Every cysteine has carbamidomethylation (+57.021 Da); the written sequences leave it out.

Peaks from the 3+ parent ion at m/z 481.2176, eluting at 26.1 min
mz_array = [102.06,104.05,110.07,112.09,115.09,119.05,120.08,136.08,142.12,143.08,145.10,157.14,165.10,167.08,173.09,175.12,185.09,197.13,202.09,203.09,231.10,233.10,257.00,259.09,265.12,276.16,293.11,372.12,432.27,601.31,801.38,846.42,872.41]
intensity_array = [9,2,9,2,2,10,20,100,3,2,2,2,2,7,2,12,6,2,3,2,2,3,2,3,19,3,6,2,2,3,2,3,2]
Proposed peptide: YEEMAAEADRTR
Estimated confidence: 0.90
Mods: none
Elemental formula: C58H92N18O23S
Theoretical neutral mass: 1440.6303 Da
Precursor error: +0.4 ppm
Backbone bonds with an ion: 4 of 11
Measured neutral mass: 1440.631 Da
Order not fixed by the main ion series: Y1-E2, E3-D9
Matched peaks:
175.12,y1
276.16,y2
432.27,y3
293.11,b2
601.31,y5-NH3
801.38,y7-NH3
872.41,y8-NH3
265.12,a2
115.09,int. AA-CO
143.08,int. AA
203.09,int. MA
231.10,int. EE-CO
259.09,int. EE
102.06,immonium E
104.05,immonium M
112.09,immonium R-NH3
136.08,immonium Y

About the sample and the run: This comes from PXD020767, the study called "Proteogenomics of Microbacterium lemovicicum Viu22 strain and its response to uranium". Sample organism: Microbacterium sp. LEw-1055. Sample details: strain: Viu22. Cleavage enzyme: trypsin. The instrument was Q Exactive HF.